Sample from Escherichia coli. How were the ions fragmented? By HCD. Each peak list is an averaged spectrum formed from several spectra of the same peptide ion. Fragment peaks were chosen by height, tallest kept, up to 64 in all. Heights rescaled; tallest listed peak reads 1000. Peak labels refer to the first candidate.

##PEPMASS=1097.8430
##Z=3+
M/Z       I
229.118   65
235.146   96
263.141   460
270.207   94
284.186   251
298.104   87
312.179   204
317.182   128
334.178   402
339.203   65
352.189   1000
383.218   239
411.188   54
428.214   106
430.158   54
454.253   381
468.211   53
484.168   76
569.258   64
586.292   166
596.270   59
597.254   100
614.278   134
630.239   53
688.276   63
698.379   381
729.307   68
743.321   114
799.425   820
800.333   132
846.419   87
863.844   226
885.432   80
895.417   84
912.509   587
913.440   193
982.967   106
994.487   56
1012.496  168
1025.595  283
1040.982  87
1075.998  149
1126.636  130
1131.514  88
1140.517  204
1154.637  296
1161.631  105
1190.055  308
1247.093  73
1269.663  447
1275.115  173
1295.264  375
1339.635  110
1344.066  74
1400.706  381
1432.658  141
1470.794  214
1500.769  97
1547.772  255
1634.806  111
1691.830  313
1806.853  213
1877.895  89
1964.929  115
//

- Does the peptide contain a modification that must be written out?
  No, there is none to report.

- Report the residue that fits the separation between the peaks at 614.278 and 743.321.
  The gap is 129.043, which matches glutamate (E), residue mass 129.043.

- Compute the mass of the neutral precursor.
  From (m/z − 1.00728) × 3 we get 3290.507 Da.

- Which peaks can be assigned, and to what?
  int. VE (229.118) | y2 (312.179) | y3 (383.218) | b4-NH3 (411.188) | b4 (428.214) | int. DQGE (430.158) | y4 (454.253) | b5-NH3 (468.211) | a6 (586.292) | b6-H2O (596.270) | b6-NH3 (597.254) | b6 (614.278) | y6 (698.379) | b7 (743.321) | y7 (799.425) | y15^2 (846.419) | b9-H2O (895.417) | y8 (912.509) | y18^2 (982.967) | b10-H2O (994.487) | b10 (1012.496) | y9 (1025.595) | y20^2 (1075.998) | y21-H2O^2 (1131.514) | y21^2 (1140.517) | y10 (1154.637) | y22^2 (1190.055) | y11 (1269.663) | y24^2 (1275.115) | y25^2 (1339.635) | y12 (1400.706) | y27^2 (1432.658) | y13 (1547.772) | y14 (1634.806) | y15 (1691.830) | y16 (1806.853) | y17 (1877.895) | y18 (1964.929)

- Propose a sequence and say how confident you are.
    IADQGEEGIVEADSADGSFMDELLTLMAAHR (prob. 99%)

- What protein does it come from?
  Catalase HPII (katE, P21179), residues 710 to 740.

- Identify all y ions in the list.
  y2, y3, y4, y6, y7, y8, y9, y10, y11, y12, y13, y14, y15, y16, y17, y18, y20, y21, y22, y24, y25 and y27.

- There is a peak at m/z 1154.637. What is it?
  The peak at m/z 1154.637 is the ion y10, which here means the last 10 residues (ELLTLMAAHR), charge 1+.

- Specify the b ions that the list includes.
  b4, b6, b7 and b10.